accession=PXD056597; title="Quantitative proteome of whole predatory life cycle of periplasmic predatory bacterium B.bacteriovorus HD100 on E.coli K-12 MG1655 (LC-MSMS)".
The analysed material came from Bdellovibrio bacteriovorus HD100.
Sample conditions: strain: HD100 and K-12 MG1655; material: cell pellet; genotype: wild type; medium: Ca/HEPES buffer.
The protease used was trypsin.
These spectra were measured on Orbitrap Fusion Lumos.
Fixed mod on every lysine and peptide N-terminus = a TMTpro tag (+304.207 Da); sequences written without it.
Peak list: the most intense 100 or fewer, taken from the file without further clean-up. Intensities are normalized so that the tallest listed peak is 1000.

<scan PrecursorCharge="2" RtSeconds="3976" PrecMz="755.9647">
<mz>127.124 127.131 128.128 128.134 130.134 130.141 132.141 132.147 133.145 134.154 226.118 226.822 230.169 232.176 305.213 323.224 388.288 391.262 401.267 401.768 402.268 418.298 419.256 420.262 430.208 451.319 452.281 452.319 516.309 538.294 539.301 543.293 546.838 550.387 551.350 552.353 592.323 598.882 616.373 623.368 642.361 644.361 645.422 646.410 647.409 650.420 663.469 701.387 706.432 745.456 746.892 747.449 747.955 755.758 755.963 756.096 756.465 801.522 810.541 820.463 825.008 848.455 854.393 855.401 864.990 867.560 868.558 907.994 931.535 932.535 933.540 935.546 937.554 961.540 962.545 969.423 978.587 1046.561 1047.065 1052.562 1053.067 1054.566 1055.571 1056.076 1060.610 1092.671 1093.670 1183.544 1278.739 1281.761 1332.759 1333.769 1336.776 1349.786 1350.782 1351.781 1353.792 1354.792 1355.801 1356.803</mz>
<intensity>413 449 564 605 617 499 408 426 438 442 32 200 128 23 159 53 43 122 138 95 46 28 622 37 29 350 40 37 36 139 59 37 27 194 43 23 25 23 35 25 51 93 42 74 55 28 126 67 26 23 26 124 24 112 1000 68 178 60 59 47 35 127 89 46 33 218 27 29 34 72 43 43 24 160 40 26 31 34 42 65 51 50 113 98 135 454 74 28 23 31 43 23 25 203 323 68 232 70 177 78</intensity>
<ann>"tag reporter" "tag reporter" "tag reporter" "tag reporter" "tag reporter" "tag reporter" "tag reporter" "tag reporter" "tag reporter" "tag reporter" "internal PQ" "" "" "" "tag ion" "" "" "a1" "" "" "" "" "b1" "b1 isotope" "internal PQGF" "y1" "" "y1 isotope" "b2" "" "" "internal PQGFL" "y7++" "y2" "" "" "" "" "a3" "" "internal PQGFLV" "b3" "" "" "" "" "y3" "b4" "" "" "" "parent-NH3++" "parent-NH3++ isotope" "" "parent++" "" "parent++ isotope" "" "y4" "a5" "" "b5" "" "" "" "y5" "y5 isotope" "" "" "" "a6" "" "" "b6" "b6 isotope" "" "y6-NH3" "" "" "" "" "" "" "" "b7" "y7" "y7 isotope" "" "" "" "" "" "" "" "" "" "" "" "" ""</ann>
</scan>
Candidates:
* NPQGFLVK: 99%
Molecular formula: C58[13C]14H117N13[15N]4O17
Calculated monoisotopic mass: 1509.9164 Da
Precursor mass error: -1.1 ppm
Matched intensity: 71%
Bonds covered: 7 of 7
Source protein: DUF2066 domain-containing protein (Bd2077, Q6MLD5)
Protein positions: 159-166
Taxon: Bdellovibrio bacteriovorus
Observed mass: 1509.915 Da
Order taken from the database: none
Likely also present: FVVKNVDNSDSYLR/3 at m/z 755.42, with y4 538.294, b2 551.350, b3 650.420, y7 854.393, y8 969.423